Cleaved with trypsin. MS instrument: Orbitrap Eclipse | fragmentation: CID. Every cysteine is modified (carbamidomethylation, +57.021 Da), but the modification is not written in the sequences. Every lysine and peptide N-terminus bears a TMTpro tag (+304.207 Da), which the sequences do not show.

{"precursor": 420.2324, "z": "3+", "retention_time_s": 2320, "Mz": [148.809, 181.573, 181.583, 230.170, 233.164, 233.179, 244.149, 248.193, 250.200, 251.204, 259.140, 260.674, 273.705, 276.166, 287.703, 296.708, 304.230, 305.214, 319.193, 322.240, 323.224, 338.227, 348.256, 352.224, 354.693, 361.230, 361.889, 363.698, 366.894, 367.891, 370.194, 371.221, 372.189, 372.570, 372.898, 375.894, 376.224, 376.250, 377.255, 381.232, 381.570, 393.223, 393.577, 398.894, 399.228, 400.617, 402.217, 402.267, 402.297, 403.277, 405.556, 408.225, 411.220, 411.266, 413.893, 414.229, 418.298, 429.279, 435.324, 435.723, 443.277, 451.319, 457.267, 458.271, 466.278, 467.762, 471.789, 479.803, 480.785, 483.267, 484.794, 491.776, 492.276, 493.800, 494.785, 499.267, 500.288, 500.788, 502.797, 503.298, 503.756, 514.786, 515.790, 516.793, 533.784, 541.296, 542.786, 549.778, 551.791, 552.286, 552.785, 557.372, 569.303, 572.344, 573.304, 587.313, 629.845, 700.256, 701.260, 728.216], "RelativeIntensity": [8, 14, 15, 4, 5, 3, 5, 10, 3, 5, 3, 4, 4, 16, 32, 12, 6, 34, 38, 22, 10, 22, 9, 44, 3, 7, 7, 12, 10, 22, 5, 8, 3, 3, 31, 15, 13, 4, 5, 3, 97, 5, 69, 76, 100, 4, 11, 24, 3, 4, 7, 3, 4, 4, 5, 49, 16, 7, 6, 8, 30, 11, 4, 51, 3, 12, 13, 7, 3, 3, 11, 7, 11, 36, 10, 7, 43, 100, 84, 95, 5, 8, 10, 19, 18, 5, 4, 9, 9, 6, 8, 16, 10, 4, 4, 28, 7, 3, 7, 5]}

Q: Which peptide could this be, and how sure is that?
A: LRES[Phospho]ITR [98%]

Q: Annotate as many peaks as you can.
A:
  259.14 y2-17
  276.17 y2
  287.70 b2^2
  305.21 intact tag
  352.22 b3^2
  414.23 parent-18^3
  418.30 b1
  435.72 b4^2
  443.28 b5-98^2
  458.27 y4-98
  493.80 b6-98^2
  533.78 b6-18^2
  542.79 b6^2
  557.37 b2-17
  587.31 y5-98
  629.85 parent^2

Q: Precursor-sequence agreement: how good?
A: From the calculated m/z, 420.2328, an error of -1.0 ppm follows.

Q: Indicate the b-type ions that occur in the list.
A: b1, b2, b3, b4 and b6.

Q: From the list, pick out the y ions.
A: y2.

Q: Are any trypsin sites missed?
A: The enzyme failed to cut after R2, giving a count of 1.